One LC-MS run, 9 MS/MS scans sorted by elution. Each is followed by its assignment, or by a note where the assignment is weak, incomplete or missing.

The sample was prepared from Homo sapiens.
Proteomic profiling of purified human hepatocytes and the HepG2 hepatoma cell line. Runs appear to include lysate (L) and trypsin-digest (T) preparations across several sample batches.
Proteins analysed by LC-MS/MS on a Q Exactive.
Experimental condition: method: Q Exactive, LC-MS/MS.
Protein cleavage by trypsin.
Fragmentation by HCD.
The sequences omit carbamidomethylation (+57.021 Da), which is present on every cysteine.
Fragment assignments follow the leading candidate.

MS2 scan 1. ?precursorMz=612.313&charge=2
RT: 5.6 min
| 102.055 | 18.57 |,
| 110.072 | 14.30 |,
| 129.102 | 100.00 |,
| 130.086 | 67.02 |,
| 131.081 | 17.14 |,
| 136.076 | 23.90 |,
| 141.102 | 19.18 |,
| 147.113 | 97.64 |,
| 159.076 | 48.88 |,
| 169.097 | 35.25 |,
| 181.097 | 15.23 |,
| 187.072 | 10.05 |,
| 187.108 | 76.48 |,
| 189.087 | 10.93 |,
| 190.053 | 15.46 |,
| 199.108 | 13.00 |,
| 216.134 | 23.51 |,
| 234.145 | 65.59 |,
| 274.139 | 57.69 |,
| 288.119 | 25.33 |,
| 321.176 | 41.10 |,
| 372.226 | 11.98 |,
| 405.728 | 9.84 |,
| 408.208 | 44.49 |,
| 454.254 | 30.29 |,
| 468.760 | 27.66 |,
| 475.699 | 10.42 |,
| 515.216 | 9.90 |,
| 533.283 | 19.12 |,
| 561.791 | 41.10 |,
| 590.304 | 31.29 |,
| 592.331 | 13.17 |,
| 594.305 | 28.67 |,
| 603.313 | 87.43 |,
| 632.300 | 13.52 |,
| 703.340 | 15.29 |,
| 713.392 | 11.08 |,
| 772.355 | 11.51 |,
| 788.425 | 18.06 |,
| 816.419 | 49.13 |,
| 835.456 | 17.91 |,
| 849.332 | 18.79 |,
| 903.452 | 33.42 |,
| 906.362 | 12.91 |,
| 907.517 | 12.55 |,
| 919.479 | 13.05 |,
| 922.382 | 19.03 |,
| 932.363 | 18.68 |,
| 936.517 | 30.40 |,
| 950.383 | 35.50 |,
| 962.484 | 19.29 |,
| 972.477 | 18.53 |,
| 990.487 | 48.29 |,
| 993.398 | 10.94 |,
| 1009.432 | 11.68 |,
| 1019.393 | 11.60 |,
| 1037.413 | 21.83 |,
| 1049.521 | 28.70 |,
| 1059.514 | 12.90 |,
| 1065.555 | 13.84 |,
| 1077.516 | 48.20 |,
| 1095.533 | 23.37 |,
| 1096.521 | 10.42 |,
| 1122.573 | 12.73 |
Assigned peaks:
147.11 y1
234.15 y2
321.18 y3
408.21 y4
592.33 y6
835.46 y8
936.52 y9
468.76 y9 2+
1065.56 y10
533.28 y10 2+
1122.57 y11
561.79 y11 2+
159.08 b2
288.12 b3
632.30 b6
703.34 b7
816.42 b8
903.45 b9
990.49 b10
1077.52 b11
129.10 y1-H2O
130.09 y1-NH3
216.13 y2-H2O
919.48 y9-NH3
972.48 b10-H2O
1059.51 b11-H2O
131.08 a2
788.43 a8
962.48 a10
1049.52 a11
603.31 precursor-H2O 2+
187.07 internal GE
189.09 internal TS
102.06 E immonium
Match: TGETSRALSSSK (confidence 0.99)
Stretches of unproven order: S5-R6

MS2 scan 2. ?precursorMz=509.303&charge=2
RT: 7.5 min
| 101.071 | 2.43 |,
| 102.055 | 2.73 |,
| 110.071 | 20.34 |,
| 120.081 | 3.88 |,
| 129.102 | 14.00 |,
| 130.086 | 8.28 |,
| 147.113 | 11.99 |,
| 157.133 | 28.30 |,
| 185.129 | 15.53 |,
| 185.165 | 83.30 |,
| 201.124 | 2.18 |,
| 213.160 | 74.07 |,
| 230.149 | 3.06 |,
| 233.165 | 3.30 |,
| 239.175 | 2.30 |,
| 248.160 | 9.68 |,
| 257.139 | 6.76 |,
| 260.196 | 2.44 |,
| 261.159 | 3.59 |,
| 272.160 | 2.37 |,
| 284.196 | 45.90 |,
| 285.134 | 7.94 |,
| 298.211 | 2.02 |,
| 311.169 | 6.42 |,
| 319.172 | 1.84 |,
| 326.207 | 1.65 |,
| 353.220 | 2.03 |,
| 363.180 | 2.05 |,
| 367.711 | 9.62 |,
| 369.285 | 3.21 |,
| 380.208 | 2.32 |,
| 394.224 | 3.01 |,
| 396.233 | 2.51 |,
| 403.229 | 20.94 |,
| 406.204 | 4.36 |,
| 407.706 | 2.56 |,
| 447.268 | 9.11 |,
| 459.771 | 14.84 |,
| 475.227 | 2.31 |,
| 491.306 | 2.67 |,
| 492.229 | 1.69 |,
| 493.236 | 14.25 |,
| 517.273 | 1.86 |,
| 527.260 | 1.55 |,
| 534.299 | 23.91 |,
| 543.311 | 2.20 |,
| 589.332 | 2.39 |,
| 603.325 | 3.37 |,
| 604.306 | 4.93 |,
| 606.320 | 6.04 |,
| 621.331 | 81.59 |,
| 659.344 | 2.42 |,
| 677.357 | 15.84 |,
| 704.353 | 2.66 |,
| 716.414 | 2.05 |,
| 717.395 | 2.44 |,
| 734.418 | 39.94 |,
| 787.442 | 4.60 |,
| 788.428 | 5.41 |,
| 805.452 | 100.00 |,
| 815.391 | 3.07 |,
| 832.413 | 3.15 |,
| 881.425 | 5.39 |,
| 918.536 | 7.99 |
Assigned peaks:
147.11 y1
447.27 y4
534.30 y5
621.33 y6
311.17 y6 2+
734.42 y7
367.71 y7 2+
805.45 y8
403.23 y8 2+
918.54 y9
459.77 y9 2+
213.16 b2
284.20 b3
129.10 y1-H2O
130.09 y1-NH3
517.27 y5-NH3
603.33 y6-H2O
604.31 y6-NH3
717.40 y7-NH3
787.44 y8-H2O
788.43 y8-NH3
394.22 y8-H2O 2+
185.17 a2
157.13 internal LA-CO
185.13 internal LA
201.12 internal LS
272.16 internal ALS
298.21 internal LAL
Match: VLALSSGSRK (confidence 0.90)
Stretches of unproven order: G7-R9

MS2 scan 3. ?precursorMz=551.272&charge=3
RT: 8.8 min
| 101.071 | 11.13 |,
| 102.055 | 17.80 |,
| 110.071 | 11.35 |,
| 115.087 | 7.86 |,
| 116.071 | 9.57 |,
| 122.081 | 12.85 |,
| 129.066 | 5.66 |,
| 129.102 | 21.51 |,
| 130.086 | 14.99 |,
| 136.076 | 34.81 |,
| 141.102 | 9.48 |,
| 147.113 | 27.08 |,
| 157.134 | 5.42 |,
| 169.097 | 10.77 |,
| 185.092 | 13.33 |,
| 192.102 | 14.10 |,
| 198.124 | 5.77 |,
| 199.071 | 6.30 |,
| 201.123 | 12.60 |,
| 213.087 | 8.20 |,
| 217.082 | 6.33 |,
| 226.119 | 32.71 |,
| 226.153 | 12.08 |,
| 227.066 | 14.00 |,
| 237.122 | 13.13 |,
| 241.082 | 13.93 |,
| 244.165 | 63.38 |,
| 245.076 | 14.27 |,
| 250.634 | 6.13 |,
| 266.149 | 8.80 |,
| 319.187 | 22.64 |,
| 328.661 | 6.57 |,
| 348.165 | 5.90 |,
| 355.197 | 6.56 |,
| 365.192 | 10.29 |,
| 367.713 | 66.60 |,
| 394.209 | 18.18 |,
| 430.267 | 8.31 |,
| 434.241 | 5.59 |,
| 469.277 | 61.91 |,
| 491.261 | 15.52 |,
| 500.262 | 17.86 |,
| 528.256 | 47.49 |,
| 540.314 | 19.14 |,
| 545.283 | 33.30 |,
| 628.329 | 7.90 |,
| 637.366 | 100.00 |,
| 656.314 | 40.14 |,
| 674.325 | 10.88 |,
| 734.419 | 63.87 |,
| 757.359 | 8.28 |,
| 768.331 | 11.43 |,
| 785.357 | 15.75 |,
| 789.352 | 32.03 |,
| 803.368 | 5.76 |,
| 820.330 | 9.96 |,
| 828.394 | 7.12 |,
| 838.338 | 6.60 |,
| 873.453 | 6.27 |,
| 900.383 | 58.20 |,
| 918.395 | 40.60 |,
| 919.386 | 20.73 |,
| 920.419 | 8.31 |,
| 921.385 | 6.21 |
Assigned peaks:
147.11 y1
244.17 y2
469.28 y4
540.31 y5
637.37 y6
319.19 y6 2+
734.42 y7
367.71 y7 2+
674.33 b5
803.37 b6
918.40 b7
129.10 y1-H2O
130.09 y1-NH3
226.15 y2-H2O
355.20 y3-NH3
365.19 b3-H2O
528.26 b4-H2O
656.31 b5-H2O
328.66 b5-H2O 2+
785.36 b6-H2O
900.38 b7-H2O
102.06 a1
141.10 internal PA-CO
169.10 internal PA
185.09 internal DP-CO
198.12 internal PQ-CO
213.09 internal DP
217.08 internal ED-CO
226.12 internal PQ
227.07 internal ED-H2O
245.08 internal ED
266.15 internal PPA
394.21 internal PAPQ
491.26 internal PPAPQ
545.28 internal PRYQ
789.35 internal PRYQED
101.07 Q immonium
136.08 Y immonium
Match: EPRYQEDPPAPQPK (confidence 0.99)
Stretches of unproven order: E1-Q5, P11-Q12

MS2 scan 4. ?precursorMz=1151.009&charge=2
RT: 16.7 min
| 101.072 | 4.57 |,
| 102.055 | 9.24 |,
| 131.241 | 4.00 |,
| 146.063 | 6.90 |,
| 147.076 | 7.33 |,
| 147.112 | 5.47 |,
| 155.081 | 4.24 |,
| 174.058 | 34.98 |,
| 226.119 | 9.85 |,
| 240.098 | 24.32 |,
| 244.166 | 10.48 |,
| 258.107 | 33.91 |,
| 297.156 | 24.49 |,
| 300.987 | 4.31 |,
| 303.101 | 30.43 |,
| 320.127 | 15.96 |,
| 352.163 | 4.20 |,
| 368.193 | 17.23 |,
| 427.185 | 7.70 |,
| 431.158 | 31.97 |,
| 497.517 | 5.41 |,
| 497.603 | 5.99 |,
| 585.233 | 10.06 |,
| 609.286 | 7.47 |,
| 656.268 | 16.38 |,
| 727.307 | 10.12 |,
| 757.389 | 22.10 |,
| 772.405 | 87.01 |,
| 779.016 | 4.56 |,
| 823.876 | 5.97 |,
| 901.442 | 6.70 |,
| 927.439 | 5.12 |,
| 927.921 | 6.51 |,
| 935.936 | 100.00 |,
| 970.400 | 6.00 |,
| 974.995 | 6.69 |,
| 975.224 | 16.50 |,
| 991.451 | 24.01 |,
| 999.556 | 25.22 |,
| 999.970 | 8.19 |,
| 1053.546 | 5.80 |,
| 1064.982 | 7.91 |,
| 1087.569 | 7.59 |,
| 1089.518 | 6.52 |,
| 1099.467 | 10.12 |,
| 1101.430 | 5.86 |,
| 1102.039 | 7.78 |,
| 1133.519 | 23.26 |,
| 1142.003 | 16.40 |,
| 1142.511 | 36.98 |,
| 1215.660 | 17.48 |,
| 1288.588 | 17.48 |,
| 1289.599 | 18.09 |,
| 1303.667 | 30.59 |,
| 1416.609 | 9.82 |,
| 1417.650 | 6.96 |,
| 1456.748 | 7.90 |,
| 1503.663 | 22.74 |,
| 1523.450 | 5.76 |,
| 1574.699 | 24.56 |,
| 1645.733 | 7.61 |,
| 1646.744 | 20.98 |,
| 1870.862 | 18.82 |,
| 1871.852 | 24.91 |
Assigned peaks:
147.11 y1
772.41 y8
901.44 y9
1288.59 y14
1503.66 y17
1574.70 y18
1645.73 y19
1870.86 y22
935.94 y22 2+
999.97 y23 2+
174.06 b1
303.10 b2
431.16 b3
585.23 b5
656.27 b6
727.31 b7
991.45 y23-NH3 2+
146.06 a1
1142.00 precursor-H2O 2+
1142.51 precursor-NH3 2+
155.08 internal PG
226.12 internal QP
240.10 internal EQ-H2O
258.11 internal EQ
297.16 internal PGAA
368.19 internal PGAAA
101.07 Q immonium
102.06 E immonium
1289.60 y14 isotope
1871.85 y22 isotope
Match: [Acetyl]-MEQPGAAASGAGGGSEEPGGGRSNK (confidence 0.90)
Stretches of unproven order: P4-G5, S9-A11, G12-E16, P18-N24

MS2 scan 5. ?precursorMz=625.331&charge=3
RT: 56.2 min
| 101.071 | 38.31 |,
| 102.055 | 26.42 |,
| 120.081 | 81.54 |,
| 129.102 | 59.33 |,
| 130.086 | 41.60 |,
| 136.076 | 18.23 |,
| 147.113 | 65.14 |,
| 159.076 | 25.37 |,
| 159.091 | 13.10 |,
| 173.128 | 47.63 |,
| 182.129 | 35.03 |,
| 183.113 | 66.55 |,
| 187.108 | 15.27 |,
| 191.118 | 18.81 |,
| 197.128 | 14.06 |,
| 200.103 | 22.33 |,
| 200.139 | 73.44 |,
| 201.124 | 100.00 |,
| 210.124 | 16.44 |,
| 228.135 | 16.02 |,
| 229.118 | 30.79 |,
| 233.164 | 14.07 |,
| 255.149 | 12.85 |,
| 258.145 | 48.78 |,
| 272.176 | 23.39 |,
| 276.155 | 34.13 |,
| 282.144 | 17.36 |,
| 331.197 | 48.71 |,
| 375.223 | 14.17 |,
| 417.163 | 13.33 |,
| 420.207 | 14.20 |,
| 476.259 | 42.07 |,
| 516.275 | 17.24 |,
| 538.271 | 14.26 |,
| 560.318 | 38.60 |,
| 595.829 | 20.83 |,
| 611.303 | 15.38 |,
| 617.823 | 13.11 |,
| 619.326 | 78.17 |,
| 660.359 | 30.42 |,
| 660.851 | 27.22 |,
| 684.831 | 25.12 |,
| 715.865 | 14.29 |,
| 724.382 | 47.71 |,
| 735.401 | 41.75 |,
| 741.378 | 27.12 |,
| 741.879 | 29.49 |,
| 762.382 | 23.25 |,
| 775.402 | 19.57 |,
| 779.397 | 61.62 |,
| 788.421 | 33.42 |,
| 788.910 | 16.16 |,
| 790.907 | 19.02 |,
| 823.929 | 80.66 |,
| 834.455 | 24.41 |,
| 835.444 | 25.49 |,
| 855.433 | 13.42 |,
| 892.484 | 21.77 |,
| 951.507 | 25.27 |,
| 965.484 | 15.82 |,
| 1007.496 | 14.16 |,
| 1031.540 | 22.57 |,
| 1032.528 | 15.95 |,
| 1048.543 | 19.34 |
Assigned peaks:
147.11 y1
276.16 y2
375.22 y3
560.32 y9 2+
595.83 y10 2+
660.36 y11 2+
724.38 y12 2+
788.42 y13 2+
823.93 y14 2+
228.14 b2
129.10 y1-H2O
130.09 y1-NH3
258.15 y2-H2O
715.87 y12-NH3 2+
779.40 y13-H2O 2+
210.12 b2-H2O
282.14 b3-NH3
611.30 b11-H2O 2+
684.83 b12-H2O 2+
741.38 b13-H2O 2+
741.88 b13-NH3 2+
790.91 b14-H2O 2+
855.43 b15-H2O 2+
101.07 a1
200.14 a2
619.33 precursor-H2O 3+
200.10 internal AQ
201.12 internal VE-CO
229.12 internal VE
102.06 E immonium
120.08 F immonium
Match: QVAQQEAQRAQ[Deamidated]FLVEK (confidence 0.70) or QVAQQEAQ[Deamidated]RAQFLVEK (confidence 0.30)

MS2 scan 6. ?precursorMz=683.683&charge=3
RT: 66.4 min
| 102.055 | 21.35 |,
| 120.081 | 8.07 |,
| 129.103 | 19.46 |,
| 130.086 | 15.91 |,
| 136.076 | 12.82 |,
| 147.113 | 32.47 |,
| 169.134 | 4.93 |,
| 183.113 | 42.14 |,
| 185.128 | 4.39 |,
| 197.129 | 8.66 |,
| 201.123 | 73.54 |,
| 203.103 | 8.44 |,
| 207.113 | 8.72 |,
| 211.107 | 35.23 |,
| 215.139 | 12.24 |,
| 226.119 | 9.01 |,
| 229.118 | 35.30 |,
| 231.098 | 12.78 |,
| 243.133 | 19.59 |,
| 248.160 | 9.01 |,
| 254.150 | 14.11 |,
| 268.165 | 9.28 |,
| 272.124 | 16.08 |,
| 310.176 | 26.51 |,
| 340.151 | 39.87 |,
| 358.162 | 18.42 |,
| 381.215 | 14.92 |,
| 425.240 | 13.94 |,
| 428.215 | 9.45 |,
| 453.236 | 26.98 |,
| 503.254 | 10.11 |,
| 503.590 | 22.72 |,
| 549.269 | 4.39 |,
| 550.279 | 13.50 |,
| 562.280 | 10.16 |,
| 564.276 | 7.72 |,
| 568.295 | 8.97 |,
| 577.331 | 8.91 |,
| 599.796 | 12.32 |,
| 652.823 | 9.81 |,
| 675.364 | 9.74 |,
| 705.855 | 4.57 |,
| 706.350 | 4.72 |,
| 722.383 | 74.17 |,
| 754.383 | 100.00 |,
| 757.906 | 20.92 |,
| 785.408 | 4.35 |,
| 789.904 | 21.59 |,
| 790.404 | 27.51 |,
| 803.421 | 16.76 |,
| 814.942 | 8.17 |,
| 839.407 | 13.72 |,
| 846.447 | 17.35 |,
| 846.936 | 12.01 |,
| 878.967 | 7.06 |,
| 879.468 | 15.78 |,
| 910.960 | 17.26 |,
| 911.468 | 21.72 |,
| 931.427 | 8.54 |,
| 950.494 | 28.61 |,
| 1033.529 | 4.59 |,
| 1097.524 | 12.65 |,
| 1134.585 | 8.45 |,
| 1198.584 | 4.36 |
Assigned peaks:
147.11 y1
310.18 y2
381.22 y3
577.33 y5
705.86 y13 2+
754.38 y14 2+
789.90 y15 2+
846.45 y16 2+
910.96 y17 2+
229.12 b2
358.16 b3
129.10 y1-H2O
130.09 y1-NH3
722.38 y14-CH4SO 2+
757.91 y15-CH4SO 2+
878.97 y17-CH4SO 2+
211.11 b2-H2O
340.15 b3-H2O
453.24 b4-H2O
102.06 a1
201.12 a2
169.13 internal PV-CO
185.13 internal LA
197.13 internal PV
215.14 internal EL-CO
226.12 internal APG
243.13 internal EL
268.17 internal PVA
136.08 Y immonium
790.40 y15 2+ isotope
911.47 y17 2+ isotope
Match: EVELAPGASDRVTM[Oxidation]PVAYK (confidence 0.99)
Stretches of unproven order: E1-V2, G7-M14, P15-V16

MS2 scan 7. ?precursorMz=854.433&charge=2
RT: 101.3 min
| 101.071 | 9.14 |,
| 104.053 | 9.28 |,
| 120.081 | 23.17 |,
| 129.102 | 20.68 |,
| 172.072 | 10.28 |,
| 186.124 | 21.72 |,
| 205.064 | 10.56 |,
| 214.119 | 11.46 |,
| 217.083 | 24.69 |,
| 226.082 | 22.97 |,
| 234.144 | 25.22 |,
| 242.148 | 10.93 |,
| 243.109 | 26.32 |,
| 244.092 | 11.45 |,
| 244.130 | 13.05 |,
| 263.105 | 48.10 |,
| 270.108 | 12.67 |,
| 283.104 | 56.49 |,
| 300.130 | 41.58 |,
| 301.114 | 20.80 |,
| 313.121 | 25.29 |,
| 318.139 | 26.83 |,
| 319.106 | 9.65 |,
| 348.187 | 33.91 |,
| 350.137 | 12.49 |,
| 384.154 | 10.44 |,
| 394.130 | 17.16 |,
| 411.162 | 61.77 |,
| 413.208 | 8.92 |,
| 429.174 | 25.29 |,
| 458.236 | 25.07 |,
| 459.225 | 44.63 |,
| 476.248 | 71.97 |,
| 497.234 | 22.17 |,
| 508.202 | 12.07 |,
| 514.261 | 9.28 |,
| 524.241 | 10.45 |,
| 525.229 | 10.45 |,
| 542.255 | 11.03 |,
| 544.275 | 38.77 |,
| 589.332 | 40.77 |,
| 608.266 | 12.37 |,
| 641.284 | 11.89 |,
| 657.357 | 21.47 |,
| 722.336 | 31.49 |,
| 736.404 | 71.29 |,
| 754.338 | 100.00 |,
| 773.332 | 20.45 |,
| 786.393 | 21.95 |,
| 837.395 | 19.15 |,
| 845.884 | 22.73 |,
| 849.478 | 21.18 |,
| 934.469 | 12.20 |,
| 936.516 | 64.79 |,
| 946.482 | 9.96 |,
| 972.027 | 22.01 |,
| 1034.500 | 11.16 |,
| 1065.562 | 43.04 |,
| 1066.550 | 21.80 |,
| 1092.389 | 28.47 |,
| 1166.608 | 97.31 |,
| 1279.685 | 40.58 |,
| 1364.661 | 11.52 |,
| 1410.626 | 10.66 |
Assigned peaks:
234.14 y2
348.19 y3
476.25 y4
589.33 y5
736.40 y6
849.48 y7
936.52 y8
1065.56 y9
1166.61 y10
1279.69 y11
301.11 b3
429.17 b4
542.26 b5
129.10 y1-H2O
458.24 y4-H2O
459.23 y4-NH3
283.10 b3-H2O
411.16 b4-H2O
524.24 b5-H2O
525.23 b5-NH3
754.34 b7-H2O
514.26 a5
172.07 internal GN
217.08 internal ES
242.15 internal QL
243.11 internal NQ
300.13 internal GNQ
101.07 Q immonium
120.08 F immonium
Match: EGNQLTESIFIQNSK (confidence 0.95)
Stretches of unproven order: E1-N3, S14-K15

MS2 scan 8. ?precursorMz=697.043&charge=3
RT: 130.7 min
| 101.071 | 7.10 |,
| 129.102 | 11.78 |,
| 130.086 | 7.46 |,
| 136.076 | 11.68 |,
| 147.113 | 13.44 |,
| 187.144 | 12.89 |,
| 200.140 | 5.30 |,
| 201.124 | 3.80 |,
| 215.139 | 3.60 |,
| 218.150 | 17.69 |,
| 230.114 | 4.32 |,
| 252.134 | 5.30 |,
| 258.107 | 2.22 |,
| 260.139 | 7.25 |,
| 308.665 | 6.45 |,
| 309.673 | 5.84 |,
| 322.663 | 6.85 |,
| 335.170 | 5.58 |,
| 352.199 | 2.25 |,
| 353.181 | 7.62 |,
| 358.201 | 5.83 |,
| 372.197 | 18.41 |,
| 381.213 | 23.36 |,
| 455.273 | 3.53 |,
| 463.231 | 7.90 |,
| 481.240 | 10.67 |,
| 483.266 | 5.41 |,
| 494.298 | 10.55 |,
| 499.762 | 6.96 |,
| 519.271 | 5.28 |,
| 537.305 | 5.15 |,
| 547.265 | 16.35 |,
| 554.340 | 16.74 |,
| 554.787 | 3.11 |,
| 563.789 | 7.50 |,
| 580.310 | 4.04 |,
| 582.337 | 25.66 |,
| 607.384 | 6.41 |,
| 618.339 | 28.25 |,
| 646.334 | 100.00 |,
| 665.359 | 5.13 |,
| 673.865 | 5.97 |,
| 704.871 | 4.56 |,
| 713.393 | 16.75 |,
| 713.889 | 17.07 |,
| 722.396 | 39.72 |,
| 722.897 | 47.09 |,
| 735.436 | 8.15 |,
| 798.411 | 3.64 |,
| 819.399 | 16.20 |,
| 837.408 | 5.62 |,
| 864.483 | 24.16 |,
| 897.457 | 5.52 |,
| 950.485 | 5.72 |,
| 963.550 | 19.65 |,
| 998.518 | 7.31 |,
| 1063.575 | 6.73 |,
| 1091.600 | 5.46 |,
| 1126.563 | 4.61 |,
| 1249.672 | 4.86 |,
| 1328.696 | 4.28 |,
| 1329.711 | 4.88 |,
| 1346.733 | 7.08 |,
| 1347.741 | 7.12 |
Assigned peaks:
147.11 y1
218.15 y2
381.21 y3
494.30 y4
607.38 y5
735.44 y6
864.48 y7
963.55 y8
1091.60 y9
1249.67 y11
1346.73 y12
673.87 y12 2+
722.40 y13 2+
547.27 b5
646.33 b6
372.20 b7 2+
897.46 b9
998.52 b10
499.76 b10 2+
1126.56 b11
563.79 b11 2+
798.41 b15 2+
129.10 y1-H2O
130.09 y1-NH3
200.14 y2-H2O
201.12 y2-NH3
537.31 y9-H2O 2+
1329.71 y12-NH3
665.36 y12-NH3 2+
713.39 y13-H2O 2+
713.89 y13-NH3 2+
483.27 b5-CH4SO
582.34 b6-CH4SO
554.79 b11-H2O 2+
519.27 a5
618.34 a6
230.11 internal TQ
252.13 internal PPG
258.11 internal EQ
353.18 internal PPGT
481.24 internal PPGTQ
580.31 internal PPGTQV
101.07 Q immonium
136.08 Y immonium
722.90 y13 2+ isotope
1347.74 y12 isotope
Match: SRM[Oxidation]GVVPPGTQVEQLLYAK (confidence 0.99)
Stretches of unproven order: S1-V5

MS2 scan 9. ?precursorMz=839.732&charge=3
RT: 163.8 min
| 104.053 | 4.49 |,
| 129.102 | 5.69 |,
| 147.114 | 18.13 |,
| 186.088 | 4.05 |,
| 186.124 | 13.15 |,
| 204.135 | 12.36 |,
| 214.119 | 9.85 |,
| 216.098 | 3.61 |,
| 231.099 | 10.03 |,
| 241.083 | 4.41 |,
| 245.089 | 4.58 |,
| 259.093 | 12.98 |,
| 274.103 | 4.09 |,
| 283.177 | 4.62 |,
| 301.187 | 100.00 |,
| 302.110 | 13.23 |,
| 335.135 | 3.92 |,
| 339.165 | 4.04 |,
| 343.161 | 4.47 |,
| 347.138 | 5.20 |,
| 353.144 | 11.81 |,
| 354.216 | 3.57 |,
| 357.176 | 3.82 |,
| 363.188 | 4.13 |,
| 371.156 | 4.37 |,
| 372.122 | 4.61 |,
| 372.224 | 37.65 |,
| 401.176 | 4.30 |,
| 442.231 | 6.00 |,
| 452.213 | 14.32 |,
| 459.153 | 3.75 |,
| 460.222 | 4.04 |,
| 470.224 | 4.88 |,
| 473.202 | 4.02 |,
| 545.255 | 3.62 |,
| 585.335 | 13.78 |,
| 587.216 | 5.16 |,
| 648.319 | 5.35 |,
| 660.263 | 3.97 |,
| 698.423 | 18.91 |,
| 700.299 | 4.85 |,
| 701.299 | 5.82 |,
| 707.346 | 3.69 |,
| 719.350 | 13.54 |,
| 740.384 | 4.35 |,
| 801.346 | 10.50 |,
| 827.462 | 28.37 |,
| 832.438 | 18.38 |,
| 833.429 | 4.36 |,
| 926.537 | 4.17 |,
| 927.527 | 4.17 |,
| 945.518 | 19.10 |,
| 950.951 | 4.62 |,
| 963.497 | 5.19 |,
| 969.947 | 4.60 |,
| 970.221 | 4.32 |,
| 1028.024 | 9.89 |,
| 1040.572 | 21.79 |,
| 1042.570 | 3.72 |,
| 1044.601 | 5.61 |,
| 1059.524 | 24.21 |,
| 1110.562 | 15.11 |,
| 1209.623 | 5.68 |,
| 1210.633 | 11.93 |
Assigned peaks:
147.11 y1
204.14 y2
301.19 y3
372.22 y4
585.34 y6
698.42 y7
827.46 y8
926.54 y9
1040.57 y10
259.09 b2
129.10 y1-H2O
186.12 y2-H2O
283.18 y3-H2O
354.22 y4-H2O
241.08 b2-H2O
372.12 b3-H2O
459.15 b4-H2O
587.22 b5-H2O
700.30 b6-H2O
801.35 b7-H2O
231.10 a2
186.09 internal GQ
214.12 internal VN
216.10 internal SQ
339.17 internal EIN-H2O
343.16 internal NVE
347.14 internal MSQ
357.18 internal EIN
442.23 internal VNVE
460.22 internal MSQL
104.05 M immonium
Match: EEMSQLTGQN[Deamidated]SGDVNVEINVAPGK (confidence 0.50) or EEMSQLTGQ[Deamidated]NSGDVNVEINVAPGK (confidence 0.30)